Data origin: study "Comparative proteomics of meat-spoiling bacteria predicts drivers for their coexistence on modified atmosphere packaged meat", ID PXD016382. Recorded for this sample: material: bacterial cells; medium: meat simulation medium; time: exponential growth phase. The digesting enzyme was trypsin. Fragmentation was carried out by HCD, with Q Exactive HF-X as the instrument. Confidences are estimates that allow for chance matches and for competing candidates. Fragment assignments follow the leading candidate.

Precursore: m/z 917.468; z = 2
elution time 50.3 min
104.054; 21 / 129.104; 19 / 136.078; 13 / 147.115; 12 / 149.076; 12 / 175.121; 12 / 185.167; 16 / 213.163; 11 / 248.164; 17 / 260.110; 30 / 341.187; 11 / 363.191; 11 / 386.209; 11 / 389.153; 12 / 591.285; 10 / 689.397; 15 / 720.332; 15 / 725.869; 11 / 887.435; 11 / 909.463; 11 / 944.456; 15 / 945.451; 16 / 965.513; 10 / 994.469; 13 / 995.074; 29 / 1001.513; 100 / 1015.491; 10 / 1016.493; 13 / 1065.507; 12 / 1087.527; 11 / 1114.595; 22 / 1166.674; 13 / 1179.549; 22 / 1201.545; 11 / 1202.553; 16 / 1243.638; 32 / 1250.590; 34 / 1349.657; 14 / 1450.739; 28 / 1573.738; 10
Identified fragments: {"imm(Y)": 136.078, "y1": 175.121, "b5": 591.285, "b6": 720.332, "y8-NH3": 887.435, "b9": 1001.513, "b10": 1114.595, "y11": 1243.638}
Best hit: YAENIELPALNESQSR, 90%
Elemental formula: C78H124N22O29
Monoisotopic mass: 1832.8905 Da
Explained intensity: 30%
Backbone bonds with an ion: 5 of 15
Measured neutral mass: 1832.921 Da